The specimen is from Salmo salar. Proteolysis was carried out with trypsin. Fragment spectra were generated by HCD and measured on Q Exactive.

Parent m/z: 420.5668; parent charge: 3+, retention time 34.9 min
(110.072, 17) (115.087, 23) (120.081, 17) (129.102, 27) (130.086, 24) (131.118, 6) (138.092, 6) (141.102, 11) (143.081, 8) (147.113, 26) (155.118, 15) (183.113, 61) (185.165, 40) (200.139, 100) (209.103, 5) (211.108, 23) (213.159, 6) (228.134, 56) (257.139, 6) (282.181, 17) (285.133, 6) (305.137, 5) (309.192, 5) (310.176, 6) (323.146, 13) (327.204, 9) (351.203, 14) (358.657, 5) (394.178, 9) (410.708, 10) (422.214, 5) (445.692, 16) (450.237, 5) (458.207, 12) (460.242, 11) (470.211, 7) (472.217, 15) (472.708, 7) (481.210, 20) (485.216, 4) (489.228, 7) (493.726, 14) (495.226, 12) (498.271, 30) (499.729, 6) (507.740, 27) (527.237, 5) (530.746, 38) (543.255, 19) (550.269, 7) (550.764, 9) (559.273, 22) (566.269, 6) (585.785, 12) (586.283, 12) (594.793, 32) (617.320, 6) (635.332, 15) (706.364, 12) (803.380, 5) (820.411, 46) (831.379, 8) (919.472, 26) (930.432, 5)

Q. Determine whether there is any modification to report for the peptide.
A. No, there is none to report.

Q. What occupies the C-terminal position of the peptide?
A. It is lysine (K).

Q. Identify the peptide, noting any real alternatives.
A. INLVNAHFGFK
Certainty: 99%

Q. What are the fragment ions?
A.
  147.113 y1 +K
  351.203 y3 +GF
  498.271 y4 +F
  635.332 y5 +H
  706.364 y6 +A
  820.411 y7 +N
  410.708 y7++
  919.472 y8 +V
  460.242 y8++
  228.134 b2 +IN
  129.102 y1-H2O
  130.086 y1-NH3
  803.380 y7-NH3
  211.108 b2-NH3
  200.139 a2
  185.165 internal-LV-CO
  209.103 internal-AH
  213.159 internal-LV
  257.139 internal-HF-CO
  285.133 internal-HF
  323.146 internal-NAH
  327.204 internal-NLV
  422.214 internal-VNAH
  470.211 internal-NAHF
  489.228 internal-HFGF
  110.072 imm(H)
  120.081 imm(F)

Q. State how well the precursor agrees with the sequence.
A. The m/z should be 420.5680 in theory, so the error is -2.9 ppm.

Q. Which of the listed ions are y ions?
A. y1, y3, y4, y5, y6, y7 and y8.

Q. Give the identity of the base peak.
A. The m/z 200.139 peak is a2, meaning the first 2 residues (IN), charge 1+, minus CO.

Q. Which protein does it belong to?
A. Heparin cofactor 2 (LOC106580206, A0A1S3NM66), residues 140 to 150.